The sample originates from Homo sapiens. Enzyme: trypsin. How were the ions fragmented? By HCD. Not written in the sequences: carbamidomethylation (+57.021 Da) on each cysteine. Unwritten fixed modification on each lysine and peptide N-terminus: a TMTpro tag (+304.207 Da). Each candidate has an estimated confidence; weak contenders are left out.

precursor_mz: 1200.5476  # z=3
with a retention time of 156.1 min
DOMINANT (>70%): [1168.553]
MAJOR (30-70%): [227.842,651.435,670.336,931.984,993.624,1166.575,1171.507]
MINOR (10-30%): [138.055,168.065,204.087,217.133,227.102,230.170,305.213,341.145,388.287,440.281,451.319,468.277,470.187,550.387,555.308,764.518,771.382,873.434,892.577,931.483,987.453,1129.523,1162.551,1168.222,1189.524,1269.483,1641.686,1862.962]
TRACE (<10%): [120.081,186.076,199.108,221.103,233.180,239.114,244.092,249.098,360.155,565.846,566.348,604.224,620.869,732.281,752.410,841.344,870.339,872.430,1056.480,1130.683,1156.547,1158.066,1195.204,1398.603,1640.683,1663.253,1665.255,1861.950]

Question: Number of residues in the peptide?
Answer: Number of residues: 25.

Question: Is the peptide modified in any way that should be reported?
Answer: Yes. The peptide carries the following: phosphorylation on S7.

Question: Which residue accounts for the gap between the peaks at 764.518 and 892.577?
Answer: That is a gap of 128.059, so it matches glutamine (Q) (residue mass 128.059).

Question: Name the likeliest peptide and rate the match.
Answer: YSDTTDS[Phospho]DPENEPFDEDQHTQITKV [high, 99%]

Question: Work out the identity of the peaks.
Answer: immonium F = 120.081 | int PE-CO = 199.108 | int HT-H2O = 221.103 | int PE = 227.102 | int HT = 239.114 | int EN = 244.092 | tag ion = 305.213 | int PEN = 341.145 | int PFD = 360.155 | a1+ = 440.281 | b1+ = 468.277 | int PENE = 470.187 | y2+ = 550.387 | b2+ = 555.308 | y7++ = 565.846 | y7++ isotope = 566.348 | int PFDED = 604.224 | y8-H2O++ = 620.869 | y3+ = 651.435 | b3+ = 670.336 | int PFDEDQ = 732.281 | y4+ = 764.518 | b4+ = 771.382 | b5+ = 872.430 | y5+ = 892.577 | y13++ = 931.483 | y13++ isotope = 931.984 | b6+ = 987.453 | y6+ = 993.624 | b7-H3PO4+ = 1056.480 | y7+ = 1130.683 | b8-H3PO4+ = 1171.507 | b8+ = 1269.483 | b12-H3PO4+ = 1640.683 | b12-H3PO4+ isotope = 1641.686 | y13+ = 1861.950 | y13+ isotope = 1862.962

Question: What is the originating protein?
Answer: Phosphatidylinositol 3,4,5-trisphosphate 3-phosphatase and dual-specificity protein phosphatase PTEN (PTEN, P60484), residues 379 to 403.

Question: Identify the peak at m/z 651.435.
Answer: For m/z 651.435, the assignment is y3+: the last 3 residues (TKV), charge 1+.

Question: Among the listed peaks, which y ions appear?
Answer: y2, y3, y4, y5, y6, y7 and y13.